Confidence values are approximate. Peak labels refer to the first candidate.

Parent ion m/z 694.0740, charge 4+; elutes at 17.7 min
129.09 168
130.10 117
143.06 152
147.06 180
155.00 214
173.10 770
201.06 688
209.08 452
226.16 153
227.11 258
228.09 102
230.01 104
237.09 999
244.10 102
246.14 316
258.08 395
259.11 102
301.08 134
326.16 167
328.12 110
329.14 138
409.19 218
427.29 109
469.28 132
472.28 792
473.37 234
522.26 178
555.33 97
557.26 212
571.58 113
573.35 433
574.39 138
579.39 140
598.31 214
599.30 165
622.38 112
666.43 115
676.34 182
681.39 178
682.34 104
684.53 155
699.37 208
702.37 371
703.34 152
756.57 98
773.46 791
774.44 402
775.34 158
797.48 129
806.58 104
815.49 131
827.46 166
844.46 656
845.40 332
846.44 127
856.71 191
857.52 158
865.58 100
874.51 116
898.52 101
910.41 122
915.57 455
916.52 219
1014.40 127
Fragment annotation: y1 (147.06); y2 (246.14); y4 (472.28); y5 (573.35); y6 (702.37); y7 (773.46); y8 (844.46); y9 (915.57); y10++ (522.26); b2 (201.06); b3 (258.08); b4 (329.14); b16++ (815.49); y1-H2O (129.09); y5-H2O (555.33); y8-NH3 (827.46); b11-H2O (1014.40); a2 (173.10); y4 isotope (473.37); y5 isotope (574.39); y6 isotope (703.34); y7 isotope (774.44); y8 isotope (845.40); y9 isotope (916.52)
Assignment: AEGAGTEEEGTPKENETQAAAETPEVK (firm)
Formula: C113H181N31O50
Theoretical neutral mass: 2772.2574 Da
Precursor error: +3.4 ppm
Explained intensity: 55%
Order taken from the database: A1-E2, G5-E16, P24-E25

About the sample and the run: The sample was obtained from Sus scrofa domesticus. Proteomics of seminal plasma extracellular vesicles from boars with extremely high or low sperm motility, to find protein biomarkers related to sperm motility. Twelve boars were studied, six per motility group. The sample: strain: Yorkshire; material: seminal plasma extracellular vesicles; extract: ultracentrifugation-isolated vesicles, urea lysis, FASP trypsin digest. Proteins were digested with trypsin. Fragmentation was carried out by HCD, with Orbitrap Fusion as the instrument. Fragment masses are of low resolution, good to about 0.5 m/z.